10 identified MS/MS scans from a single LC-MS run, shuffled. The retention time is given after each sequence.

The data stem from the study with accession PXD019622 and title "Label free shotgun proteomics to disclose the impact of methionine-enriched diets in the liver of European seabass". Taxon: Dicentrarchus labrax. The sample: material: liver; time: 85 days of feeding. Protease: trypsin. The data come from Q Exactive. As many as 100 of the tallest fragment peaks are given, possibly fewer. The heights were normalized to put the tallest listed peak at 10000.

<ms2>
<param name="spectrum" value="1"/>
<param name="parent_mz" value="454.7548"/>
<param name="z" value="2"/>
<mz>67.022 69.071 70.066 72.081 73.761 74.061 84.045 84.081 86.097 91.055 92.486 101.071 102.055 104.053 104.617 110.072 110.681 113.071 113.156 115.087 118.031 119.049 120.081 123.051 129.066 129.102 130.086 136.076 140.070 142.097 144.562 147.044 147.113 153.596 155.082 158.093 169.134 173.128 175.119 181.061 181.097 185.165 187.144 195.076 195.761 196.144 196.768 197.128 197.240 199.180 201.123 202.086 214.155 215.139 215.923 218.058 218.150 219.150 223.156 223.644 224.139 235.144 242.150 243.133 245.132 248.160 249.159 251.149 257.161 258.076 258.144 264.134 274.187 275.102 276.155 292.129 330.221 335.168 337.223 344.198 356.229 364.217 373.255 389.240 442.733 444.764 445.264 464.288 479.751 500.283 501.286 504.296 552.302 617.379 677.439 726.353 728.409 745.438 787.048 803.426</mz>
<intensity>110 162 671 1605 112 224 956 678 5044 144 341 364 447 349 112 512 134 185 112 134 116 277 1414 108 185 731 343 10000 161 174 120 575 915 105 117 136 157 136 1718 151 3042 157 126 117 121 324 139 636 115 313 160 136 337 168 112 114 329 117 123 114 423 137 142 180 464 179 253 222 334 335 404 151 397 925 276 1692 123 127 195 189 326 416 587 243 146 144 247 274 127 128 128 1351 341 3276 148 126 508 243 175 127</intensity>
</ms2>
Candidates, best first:
- YQLMVVR [0.99]
What each peak is: V immonium 72.081, Q-NH3 immonium 84.045, L/I immonium 86.097, Q immonium 101.071, M immonium 104.053, Y immonium 136.076, y1-NH3 158.093, y1 175.119, int QL-CO 214.155, int QL 242.150, int LM 245.132, y2-NH3 257.161, a2 264.134, y2 274.187, b2-NH3 275.102, b2 292.129, int LMV 344.198, y3-NH3 356.229, y3 373.255, y4 504.296, y5 617.379, y6-NH3 728.409, y6 745.438
RT: 61.7 min

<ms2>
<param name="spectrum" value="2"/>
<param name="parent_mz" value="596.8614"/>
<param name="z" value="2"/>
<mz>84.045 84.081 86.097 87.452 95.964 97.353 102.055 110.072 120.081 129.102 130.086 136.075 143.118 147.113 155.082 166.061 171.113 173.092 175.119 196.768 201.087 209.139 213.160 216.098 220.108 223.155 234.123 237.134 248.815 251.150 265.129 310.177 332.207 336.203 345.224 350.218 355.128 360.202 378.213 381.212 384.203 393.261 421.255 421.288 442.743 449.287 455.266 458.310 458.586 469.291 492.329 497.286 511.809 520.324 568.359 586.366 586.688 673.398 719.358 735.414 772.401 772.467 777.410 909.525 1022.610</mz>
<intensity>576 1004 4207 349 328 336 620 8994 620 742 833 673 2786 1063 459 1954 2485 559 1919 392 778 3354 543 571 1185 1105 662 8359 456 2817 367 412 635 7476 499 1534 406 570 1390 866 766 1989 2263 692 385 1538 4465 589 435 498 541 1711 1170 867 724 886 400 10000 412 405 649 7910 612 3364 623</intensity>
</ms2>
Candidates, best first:
- AVLHVSQIVAR [0.99]
What each peak is: Q-NH3 immonium 84.045, L/I immonium 86.097, H immonium 110.072, a2 143.118, b2 171.113, y1 175.119, int HV-CO 209.139, int VL 213.160, int SQ 216.098, int LH-CO 223.155, int HV 237.134, int LH 251.150, y3 345.224, int VLH 350.218, a4 393.261, b4 421.255, int VLHV 449.287, y8²⁺ 455.266, y4 458.310, a5 492.329, y9²⁺ 511.809, b5 520.324, y5 586.366, y6 673.398, b7 735.414, y7 772.467, y8 909.525, y9 1022.610
RT: 43.4 min

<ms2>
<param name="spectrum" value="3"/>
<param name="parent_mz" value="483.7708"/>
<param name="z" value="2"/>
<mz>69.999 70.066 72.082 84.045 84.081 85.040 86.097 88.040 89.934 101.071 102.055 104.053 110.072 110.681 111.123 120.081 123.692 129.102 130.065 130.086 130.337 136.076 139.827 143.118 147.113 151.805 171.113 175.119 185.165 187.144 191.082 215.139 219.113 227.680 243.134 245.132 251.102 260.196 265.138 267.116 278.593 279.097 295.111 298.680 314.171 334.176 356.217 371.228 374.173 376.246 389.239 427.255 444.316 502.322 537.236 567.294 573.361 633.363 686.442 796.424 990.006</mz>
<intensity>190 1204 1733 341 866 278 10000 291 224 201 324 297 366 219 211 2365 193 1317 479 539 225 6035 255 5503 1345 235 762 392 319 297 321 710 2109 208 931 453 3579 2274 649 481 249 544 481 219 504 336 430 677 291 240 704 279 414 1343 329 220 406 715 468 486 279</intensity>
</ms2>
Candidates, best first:
- GLYMLELK [0.99]
What each peak is: E-H2O immonium 84.045, K-NH3 immonium 84.081, L/I immonium 86.097, E immonium 102.055, M immonium 104.053, y1-H2O 129.102, y1-NH3 130.086, Y immonium 136.076, a2 143.118, y1 147.113, b2 171.113, int LE-CO 215.139, int LE 243.134, int ML 245.132, y2 260.196, int YM-CO 267.116, int YM 295.111, b3 334.176, int LEL 356.217, y3-H2O 371.228, int MLE 374.173, y3 389.239, y4 502.322, int YMLE 537.236, y5 633.363, y6 796.424
RT: 95.7 min

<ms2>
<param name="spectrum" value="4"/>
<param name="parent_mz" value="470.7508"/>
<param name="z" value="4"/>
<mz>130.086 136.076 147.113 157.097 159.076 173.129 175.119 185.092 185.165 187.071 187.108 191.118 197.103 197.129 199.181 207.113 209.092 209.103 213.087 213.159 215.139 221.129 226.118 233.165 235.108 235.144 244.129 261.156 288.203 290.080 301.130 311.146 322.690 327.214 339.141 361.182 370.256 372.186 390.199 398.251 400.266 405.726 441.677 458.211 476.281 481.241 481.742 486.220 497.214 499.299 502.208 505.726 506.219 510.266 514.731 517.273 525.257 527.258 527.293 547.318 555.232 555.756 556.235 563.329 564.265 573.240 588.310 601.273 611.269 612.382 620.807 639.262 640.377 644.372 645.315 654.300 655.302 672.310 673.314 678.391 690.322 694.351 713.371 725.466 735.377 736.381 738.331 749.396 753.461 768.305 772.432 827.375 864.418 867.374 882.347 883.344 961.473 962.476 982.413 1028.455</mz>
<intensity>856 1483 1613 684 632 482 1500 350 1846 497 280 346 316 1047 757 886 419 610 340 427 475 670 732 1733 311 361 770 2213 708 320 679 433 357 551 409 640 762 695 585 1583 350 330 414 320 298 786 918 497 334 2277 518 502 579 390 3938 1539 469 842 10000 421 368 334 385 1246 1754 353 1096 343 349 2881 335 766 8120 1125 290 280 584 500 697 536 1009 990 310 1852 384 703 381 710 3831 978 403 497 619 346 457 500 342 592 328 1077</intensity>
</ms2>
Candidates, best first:
- RGLAELLVGGSHYHENK [0.99]
What each peak is: y1-NH3 130.086, Y immonium 136.076, y1 147.113, int VG 157.097, int LV-CO 185.165, b4-NH3²⁺ 191.118, b2-NH3 197.103, int LV 213.159, y2-NH3 244.129, y2 261.156, int HY 301.130, b3 327.214, int GGSH 339.141, a4 370.256, y3-H2O 372.186, y3 390.199, b4 398.251, y8²⁺ 486.220, a5 499.299, y9-H2O²⁺ 505.726, y9-NH3²⁺ 506.219, b5-NH3 510.266, y9²⁺ 514.731, y4 527.258, b5 527.293, y10-NH3²⁺ 555.756, y10²⁺ 564.265, a6 612.382, y11²⁺ 620.807, b6 640.377, y5-H2O 672.310, y5 690.322, a7 725.466, b7 753.461, y6 827.375, y9 1028.455
RT: 50.1 min

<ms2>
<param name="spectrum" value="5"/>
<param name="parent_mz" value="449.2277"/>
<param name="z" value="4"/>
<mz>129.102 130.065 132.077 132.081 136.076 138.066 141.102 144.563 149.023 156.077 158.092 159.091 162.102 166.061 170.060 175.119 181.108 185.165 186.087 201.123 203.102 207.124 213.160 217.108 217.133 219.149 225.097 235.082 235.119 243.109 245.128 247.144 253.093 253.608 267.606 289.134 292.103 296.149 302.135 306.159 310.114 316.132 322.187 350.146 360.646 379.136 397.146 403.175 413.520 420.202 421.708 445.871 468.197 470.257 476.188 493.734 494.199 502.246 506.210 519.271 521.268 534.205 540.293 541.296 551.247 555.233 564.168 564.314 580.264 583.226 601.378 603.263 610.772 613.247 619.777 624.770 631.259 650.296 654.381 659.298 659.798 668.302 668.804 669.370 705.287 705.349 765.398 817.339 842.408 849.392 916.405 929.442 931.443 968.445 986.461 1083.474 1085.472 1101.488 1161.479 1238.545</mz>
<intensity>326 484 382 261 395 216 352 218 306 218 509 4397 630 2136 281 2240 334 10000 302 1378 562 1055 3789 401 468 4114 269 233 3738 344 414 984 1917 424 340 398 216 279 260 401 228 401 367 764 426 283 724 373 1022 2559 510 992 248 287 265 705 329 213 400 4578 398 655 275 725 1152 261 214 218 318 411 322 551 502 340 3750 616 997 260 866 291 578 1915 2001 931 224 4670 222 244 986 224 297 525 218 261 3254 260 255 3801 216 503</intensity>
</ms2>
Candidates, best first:
- VLVFPHDGSHWVNMR [0.99]
What each peak is: y1-NH3 158.092, W immonium 159.091, y1 175.119, a2 185.165, int PH-CO 207.124, b2 213.160, int FP-CO 217.133, int VF-CO 219.149, int SH 225.097, int PH 235.119, int FP 245.128, int VF 247.144, int HD 253.093, y2-NH3 289.134, y2 306.159, int HDG 310.114, int PHD 350.146, int HDGS 397.146, y3-NH3 403.175, y10³⁺ 413.520, y3 420.202, y6²⁺ 421.708, y11³⁺ 445.871, int GSHW 468.197, y8²⁺ 493.734, int PHDGS 494.199, y4-NH3 502.246, y4 519.271, y9²⁺ 551.247, y10-H2O²⁺ 610.772, y10²⁺ 619.777, int PHDGSH 631.259, y11-H2O²⁺ 659.298, y11²⁺ 668.302, y11²⁺ 13C 668.804, y5 705.349, y6 842.408, y7 929.442, y8-H2O 968.445, y8 986.461, y9-H2O 1083.474, y9 1101.488, y10 1238.545
RT: 73.9 min

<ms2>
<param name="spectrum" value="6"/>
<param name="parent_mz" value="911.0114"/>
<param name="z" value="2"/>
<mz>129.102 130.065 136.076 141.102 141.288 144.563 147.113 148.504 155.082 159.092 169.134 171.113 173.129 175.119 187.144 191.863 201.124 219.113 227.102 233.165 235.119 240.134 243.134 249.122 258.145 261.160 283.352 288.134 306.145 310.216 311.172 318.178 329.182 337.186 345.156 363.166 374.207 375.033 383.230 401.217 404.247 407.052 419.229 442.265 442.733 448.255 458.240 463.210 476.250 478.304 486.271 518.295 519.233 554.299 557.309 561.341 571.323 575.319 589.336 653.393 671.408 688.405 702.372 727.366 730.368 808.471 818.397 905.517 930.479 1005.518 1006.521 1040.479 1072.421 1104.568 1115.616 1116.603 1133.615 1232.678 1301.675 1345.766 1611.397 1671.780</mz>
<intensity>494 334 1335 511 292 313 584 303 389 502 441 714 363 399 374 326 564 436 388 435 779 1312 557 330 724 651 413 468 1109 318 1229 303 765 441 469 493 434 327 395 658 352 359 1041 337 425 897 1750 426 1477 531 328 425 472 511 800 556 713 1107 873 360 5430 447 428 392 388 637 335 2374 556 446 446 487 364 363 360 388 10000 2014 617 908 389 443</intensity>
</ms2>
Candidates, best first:
- GISAFLVPMPHPGLSLGK [0.99]
What each peak is: y1-H2O 129.102, y1 147.113, int PG 155.082, b2 171.113, int IS-CO 173.129, int IS 201.124, int AF 219.113, int FL-CO 233.165, int PH 235.119, b3-H2O 240.134, b3 258.145, int FL 261.160, int SAF-H2O 288.134, int SAF 306.145, b4-H2O 311.172, b4 329.182, y4 404.247, int ISAF 419.229, a5 448.255, b5-H2O 458.240, int PMPH 463.210, b5 476.250, a6 561.341, b6-H2O 571.323, b6 589.336, y7-H2O 653.393, y7 671.408, b7 688.405, y8 808.471, y9 905.517, y11 1133.615, y12 1232.678, y13 1345.766
RT: 117.8 min

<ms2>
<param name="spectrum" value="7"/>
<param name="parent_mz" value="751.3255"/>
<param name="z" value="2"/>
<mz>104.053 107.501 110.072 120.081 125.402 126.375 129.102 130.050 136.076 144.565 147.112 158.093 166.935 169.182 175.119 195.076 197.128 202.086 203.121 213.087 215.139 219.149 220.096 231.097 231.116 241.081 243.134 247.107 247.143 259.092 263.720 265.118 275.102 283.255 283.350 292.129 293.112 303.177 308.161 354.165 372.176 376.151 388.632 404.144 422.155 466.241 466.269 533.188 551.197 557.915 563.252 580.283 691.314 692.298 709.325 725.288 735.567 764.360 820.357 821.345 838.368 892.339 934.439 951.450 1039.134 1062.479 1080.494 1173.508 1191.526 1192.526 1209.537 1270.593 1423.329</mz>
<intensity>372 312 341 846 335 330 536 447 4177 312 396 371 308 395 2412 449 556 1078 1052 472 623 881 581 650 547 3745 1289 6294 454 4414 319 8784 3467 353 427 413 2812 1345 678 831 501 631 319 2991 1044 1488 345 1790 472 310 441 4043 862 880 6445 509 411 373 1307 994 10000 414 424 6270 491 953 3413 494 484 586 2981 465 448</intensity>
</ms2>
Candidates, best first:
- EYEELEENYQR [0.99]
What each peak is: Y immonium 136.076, y1-NH3 158.093, y1 175.119, int EL-CO 215.139, int EE-CO 231.097, int EE-H2O 241.081, int EL 243.134, int EE 259.092, a2 265.118, b2-H2O 275.102, int YQ 292.129, b2 293.112, y2 303.177, int EEL-H2O 354.165, int EEL 372.176, b3-H2O 404.144, b3 422.155, y3 466.241, b4-H2O 533.188, b4 551.197, y4-NH3 563.252, y4 580.283, y5-H2O 691.314, y5-NH3 692.298, y5 709.325, y6-H2O 820.357, y6-NH3 821.345, y6 838.368, y7 951.450, y8-H2O 1062.479, y8 1080.494, y9-H2O 1191.526, y9-H2O 13C 1192.526, y9 1209.537
RT: 50.7 min

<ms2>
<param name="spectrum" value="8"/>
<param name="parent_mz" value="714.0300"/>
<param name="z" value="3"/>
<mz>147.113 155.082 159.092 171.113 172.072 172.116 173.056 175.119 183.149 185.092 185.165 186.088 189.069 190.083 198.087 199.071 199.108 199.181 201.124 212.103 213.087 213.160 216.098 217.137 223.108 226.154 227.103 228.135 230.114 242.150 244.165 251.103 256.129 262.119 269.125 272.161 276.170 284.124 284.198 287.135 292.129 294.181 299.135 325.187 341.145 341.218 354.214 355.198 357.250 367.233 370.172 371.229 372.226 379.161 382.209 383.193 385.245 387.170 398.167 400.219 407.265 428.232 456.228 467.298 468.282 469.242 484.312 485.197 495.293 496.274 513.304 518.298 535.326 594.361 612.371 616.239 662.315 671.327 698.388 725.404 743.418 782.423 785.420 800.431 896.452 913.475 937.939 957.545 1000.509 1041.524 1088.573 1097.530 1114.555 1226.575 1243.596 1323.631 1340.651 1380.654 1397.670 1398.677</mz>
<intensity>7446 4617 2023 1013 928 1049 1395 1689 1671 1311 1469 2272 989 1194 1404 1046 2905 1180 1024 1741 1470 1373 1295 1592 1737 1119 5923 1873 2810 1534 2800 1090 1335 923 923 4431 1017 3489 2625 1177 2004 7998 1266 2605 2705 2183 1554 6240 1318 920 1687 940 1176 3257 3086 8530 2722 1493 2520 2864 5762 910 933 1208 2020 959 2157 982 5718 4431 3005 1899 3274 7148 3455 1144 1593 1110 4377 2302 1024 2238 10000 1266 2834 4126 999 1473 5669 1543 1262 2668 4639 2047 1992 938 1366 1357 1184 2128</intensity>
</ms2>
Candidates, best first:
- QTGLLVMGPENSQSYQLFK [0.99]
What each peak is: y1 147.113, int GP 155.082, int GL 171.113, int LV-CO 185.165, int MG 189.069, int SQ-H2O 198.087, int PE-CO 199.108, b2-H2O 212.103, b2-NH3 213.087, int LV 213.160, int SQ 216.098, int SY-CO 223.108, int PE 227.103, b2 230.114, int QL 242.150, int SY 251.103, b3-H2O 269.125, int TGL 272.161, y2-H2O 276.170, int GPE 284.124, int GLL 284.198, b3 287.135, int YQ 292.129, y2 294.181, int PEN 341.145, a4 372.226, int QSY 379.161, b4-H2O 382.209, b4-NH3 383.193, int TGLL 385.245, int GPEN 398.167, b4 400.219, y3 407.265, b5-H2O 495.293, b5-NH3 496.274, b5 513.304, y4-NH3 518.298, y4 535.326, b6-H2O 594.361, b6 612.371, y11-NH3²⁺ 662.315, y5 698.388, b7-H2O 725.404, b7 743.418, b8-H2O 782.423, y6 785.420, b8 800.431, y7-NH3 896.452, y7 913.475, y8 1000.509, y9-NH3 1097.530, y9 1114.555, y10-NH3 1226.575, y10 1243.596, y11-NH3 1323.631, y11 1340.651, y12-NH3 1380.654, y12 1397.670
RT: 119.6 min

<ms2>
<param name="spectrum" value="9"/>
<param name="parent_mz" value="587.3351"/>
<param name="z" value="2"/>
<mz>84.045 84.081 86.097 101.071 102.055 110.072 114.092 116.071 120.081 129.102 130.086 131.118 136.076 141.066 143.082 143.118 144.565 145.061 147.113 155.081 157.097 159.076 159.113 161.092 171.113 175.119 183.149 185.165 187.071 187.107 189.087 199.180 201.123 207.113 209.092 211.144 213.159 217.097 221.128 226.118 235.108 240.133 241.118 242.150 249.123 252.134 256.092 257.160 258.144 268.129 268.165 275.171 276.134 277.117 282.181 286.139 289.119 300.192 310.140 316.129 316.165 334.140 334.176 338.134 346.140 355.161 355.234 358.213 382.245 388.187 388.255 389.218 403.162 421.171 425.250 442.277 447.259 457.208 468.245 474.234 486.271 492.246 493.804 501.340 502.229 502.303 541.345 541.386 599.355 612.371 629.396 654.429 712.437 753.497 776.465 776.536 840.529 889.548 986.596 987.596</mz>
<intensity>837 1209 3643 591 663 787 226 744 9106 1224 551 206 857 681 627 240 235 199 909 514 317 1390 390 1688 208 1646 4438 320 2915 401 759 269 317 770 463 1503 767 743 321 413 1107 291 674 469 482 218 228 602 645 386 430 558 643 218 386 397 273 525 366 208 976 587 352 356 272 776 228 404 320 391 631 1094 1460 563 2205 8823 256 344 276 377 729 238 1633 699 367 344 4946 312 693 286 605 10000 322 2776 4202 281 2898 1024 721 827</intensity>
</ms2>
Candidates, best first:
- GEFSVLVPGLR [0.99]
What each peak is: E-H2O immonium 84.045, L/I immonium 86.097, E immonium 102.055, F immonium 120.081, int GL-CO 143.118, int PG 155.081, a2 159.076, int SV-CO 159.113, int GL 171.113, y1 175.119, int VL-CO 185.165, b2 187.071, int SV 187.107, int FS-CO 207.113, int VL 213.159, int FS-H2O 217.097, int FS 235.108, int EF-CO 249.123, int PGL 268.165, int EF 277.117, int SVL-H2O 282.181, int SVL 300.192, b3-H2O 316.129, int FSV-H2O 316.165, b3 334.140, int FSV 334.176, b4-H2O 403.162, b4 421.171, y4-NH3 425.250, y4 442.277, int FSVL 447.259, b5-H2O 502.229, y5 541.345, y6 654.429, y7 753.497, y8 840.529, y9 987.596
RT: 108.4 min

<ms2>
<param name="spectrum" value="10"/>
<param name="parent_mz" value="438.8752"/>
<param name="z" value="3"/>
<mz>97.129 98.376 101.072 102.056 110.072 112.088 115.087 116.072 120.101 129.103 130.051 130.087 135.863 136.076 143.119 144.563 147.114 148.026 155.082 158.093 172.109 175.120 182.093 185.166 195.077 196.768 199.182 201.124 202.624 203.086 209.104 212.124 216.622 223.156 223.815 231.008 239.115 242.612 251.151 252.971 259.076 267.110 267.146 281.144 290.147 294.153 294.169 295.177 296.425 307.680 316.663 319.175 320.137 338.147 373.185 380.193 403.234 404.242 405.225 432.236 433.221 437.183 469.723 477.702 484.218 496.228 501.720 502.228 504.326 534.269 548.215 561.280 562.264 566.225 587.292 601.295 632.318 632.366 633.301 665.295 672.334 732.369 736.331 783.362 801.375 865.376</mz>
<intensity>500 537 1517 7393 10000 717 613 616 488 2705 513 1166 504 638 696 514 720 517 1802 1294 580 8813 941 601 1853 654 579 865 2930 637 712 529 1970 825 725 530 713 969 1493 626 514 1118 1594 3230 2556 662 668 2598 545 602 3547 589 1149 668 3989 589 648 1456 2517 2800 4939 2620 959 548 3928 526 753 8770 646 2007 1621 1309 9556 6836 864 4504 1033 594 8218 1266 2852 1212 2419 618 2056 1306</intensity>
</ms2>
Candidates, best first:
- QALHEAVEM(ox)DR [0.99]
What each peak is: a1 101.072, E immonium 102.056, H immonium 110.072, R-NH3 immonium 112.088, y1-NH3 158.093, a2 172.109, y1 175.120, b2-H2O 182.093, b4-H2O²⁺ 216.622, int LH-CO 223.156, int HE-CO 239.115, int LH 251.151, int HE 267.110, b5-H2O²⁺ 281.144, y2 290.147, b3-H2O 295.177, b6-H2O²⁺ 316.663, int HEA-H2O 320.137, int HEA 338.147, y3-CH4SO 373.185, int LHE 380.193, b4-H2O 432.236, b4-NH3 433.221, y3 437.183, y8-CH4SO²⁺ 469.723, y8²⁺ 501.720, y4-CH4SO 502.228, y4-H2O 548.215, b5-H2O 561.280, b5-NH3 562.264, y4 566.225, y5-CH4SO 601.295, b6-H2O 632.318, b6-NH3 633.301, y5 665.295, y6-CH4SO 672.334, b7-NH3 732.369, y6 736.331, y7-CH4SO 801.375, y7 865.376
RT: 21.9 min